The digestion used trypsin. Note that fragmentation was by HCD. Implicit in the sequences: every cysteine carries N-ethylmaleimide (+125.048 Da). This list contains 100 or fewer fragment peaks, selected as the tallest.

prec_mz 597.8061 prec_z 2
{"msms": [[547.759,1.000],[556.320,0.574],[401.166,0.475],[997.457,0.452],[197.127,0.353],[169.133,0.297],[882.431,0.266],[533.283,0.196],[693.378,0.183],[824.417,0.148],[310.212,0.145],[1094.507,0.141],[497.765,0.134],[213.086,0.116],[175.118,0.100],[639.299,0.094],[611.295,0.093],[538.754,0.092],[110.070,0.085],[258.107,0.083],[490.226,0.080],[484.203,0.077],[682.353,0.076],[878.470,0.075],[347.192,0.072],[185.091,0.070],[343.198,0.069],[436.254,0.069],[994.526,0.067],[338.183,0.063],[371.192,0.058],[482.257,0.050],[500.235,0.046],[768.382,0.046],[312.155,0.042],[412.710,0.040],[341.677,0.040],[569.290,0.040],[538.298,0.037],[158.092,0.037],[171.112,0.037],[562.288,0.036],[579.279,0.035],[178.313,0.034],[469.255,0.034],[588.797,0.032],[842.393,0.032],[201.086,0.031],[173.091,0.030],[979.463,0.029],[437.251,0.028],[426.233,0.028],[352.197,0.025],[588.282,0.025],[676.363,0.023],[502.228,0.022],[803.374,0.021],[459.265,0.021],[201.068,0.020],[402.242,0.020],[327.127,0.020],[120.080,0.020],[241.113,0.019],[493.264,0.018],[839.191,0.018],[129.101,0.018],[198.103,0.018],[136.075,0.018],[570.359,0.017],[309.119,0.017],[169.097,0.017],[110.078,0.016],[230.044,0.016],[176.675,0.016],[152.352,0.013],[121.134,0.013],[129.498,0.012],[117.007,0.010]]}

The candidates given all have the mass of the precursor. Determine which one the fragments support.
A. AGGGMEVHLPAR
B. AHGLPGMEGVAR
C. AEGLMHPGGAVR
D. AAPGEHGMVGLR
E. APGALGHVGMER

C, peptide AEGLMHPGGAVR. b and y ion matches: 2 for A, 4 for B, 17 for C, 2 for D and 4 for E.

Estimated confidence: very high, 99%
Explained peaks:
556.320 y6
693.378 y7
824.417 y8
497.765 y10^2
175.118 y1
639.299 b6
611.295 a6
110.070 immonium H
258.107 b3
347.192 y7^2
343.198 a4
994.526 y10
371.192 b4
412.710 y8^2
158.092 y1-NH3
562.288 y11^2
469.255 y9^2
588.797 prec-H2O^2
201.086 b2
173.091 a2
502.228 b5
459.265 y5
402.242 y4